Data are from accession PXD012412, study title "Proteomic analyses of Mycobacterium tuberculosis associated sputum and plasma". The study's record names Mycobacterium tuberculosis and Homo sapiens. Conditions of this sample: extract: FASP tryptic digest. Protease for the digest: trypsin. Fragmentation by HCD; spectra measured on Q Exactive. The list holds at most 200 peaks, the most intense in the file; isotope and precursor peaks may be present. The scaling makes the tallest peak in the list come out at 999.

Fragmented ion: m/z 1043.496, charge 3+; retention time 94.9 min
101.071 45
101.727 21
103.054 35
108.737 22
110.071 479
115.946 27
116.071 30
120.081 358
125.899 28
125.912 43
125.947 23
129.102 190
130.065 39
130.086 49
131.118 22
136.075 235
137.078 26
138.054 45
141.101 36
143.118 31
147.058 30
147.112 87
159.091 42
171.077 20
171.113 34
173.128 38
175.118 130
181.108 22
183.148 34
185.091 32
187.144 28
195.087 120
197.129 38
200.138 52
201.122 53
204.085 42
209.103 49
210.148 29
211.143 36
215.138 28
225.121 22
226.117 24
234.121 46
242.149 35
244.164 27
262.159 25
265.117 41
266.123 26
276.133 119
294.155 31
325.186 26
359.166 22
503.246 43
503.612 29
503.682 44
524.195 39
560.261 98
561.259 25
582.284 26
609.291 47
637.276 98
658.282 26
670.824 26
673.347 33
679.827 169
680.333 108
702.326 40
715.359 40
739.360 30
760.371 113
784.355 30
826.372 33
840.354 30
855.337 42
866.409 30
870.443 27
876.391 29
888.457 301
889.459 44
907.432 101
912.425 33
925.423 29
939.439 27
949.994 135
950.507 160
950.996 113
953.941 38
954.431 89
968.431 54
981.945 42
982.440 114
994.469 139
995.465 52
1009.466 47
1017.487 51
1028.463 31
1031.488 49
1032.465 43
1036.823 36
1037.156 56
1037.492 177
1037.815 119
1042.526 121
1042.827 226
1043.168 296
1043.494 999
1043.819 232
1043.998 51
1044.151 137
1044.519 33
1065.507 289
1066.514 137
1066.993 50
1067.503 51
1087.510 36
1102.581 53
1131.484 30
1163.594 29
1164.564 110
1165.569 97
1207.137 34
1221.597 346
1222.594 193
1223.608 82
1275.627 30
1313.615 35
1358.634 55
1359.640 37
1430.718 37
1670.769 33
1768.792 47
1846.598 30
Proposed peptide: RGGICNGDGGTPLVCEGLAHGVASFSLGPC[Propionamide]GR (low, 40%)
Measured neutral mass: 3127.466 Da
Labelled peaks:
110.071 → immonium H
120.081 → immonium F
143.118 → int(GI-CO)
171.113 → int(GI)
173.128 → int(SL-CO)
175.118 → y(1)+
181.108 → int(AH-CO)
183.148 → int(PL-CO)
195.087 → y(3)-NH3++
201.122 → int(SL)
209.103 → int(AH)
211.143 → int(PL)
242.149 → int(GLA)
266.123 → int(AHG)
294.155 → int(HGV)
503.246 → y(4)+
560.261 → y(5)+
561.259 → y(5)+ 13C
670.824 → y(13)-H2O++
673.347 → y(6)+
679.827 → y(13)++
680.333 → y(13)++ 13C
715.359 → y(14)++
760.371 → y(7)+
907.432 → y(8)+
954.431 → b(20)++
994.469 → y(9)+
995.465 → y(9)+ 13C
1032.465 → b(22)++
1037.492 → parent-H2O+++
1043.494 → parent+++
1065.507 → y(10)+
1066.514 → y(10)+ 13C
1164.564 → y(11)+
1165.569 → y(11)+ 13C
1221.597 → y(12)+
1222.594 → y(12)+ 13C
1313.615 → b(28)++
1358.634 → y(13)+
1359.640 → y(13)+ 13C